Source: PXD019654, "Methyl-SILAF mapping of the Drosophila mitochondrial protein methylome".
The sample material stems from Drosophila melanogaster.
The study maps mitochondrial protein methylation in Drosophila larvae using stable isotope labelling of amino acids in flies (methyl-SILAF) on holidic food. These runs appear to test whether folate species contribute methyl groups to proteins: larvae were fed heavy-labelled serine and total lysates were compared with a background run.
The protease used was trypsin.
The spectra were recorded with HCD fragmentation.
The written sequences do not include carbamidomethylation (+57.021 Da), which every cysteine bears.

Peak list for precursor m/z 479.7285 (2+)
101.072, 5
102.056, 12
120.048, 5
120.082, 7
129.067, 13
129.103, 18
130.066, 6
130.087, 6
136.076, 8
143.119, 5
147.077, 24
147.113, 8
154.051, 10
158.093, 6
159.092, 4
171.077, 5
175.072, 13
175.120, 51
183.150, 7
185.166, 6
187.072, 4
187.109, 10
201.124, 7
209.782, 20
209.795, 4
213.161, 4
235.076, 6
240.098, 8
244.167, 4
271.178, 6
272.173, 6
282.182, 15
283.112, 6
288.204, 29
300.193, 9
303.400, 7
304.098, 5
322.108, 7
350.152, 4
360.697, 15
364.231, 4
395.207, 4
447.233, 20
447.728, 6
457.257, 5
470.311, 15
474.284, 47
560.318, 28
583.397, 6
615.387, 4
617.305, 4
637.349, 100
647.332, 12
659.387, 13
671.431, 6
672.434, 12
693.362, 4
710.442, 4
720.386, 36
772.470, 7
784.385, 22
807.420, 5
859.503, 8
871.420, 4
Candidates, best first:
1. SSM(+15.99)YWLR (99%)
Precursor error: +4.8 ppm; Matched intensity: 51%; Backbone bonds with an ion: 6 of 6; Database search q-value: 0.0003; Residues whose order the peaks leave open: none
Peak assignments:
101.072, 5 ?
102.056, 12 ?
120.048, 5 ?
120.082, 7 ?
129.067, 13 ?
129.103, 18 ?
130.066, 6 ?
130.087, 6 ?
136.076, 8 imm(Y)
143.119, 5 ?
147.077, 24 a(2)
147.113, 8 ?
154.051, 10 ?
158.093, 6 y(1)-NH3
159.092, 4 imm(W)
171.077, 5 ?
175.072, 13 b(2)
175.120, 51 y(1)
183.150, 7 ?
185.166, 6 ?
187.072, 4 ?
187.109, 10 ?
201.124, 7 ?
209.782, 20 ?
209.795, 4 ?
213.161, 4 ?
235.076, 6 internal-SM(+15.99)
240.098, 8 ?
244.167, 4 ?
271.178, 6 y(2)-NH3
272.173, 6 ?
282.182, 15 ?
283.112, 6 ?
288.204, 29 y(2)
300.193, 9 ?
303.400, 7 ?
304.098, 5 b(3)-H2O
322.108, 7 b(3)
350.152, 4 internal-YW
360.697, 15 ?
364.231, 4 ?
395.207, 4 ?
447.233, 20 ?
447.728, 6 prec-CH4SO 2+
457.257, 5 y(3)-NH3
470.311, 15 ?
474.284, 47 y(3)
560.318, 28 ?
583.397, 6 ?
615.387, 4 ?
617.305, 4 ?
637.349, 100 y(4)
647.332, 12 ?
659.387, 13 ?
671.431, 6 ?
672.434, 12 ?
693.362, 4 ?
710.442, 4 ?
720.386, 36 y(5)-CH4SO
772.470, 7 ?
784.385, 22 y(5)
807.420, 5 y(6)-CH4SO
859.503, 8 ?
871.420, 4 y(6)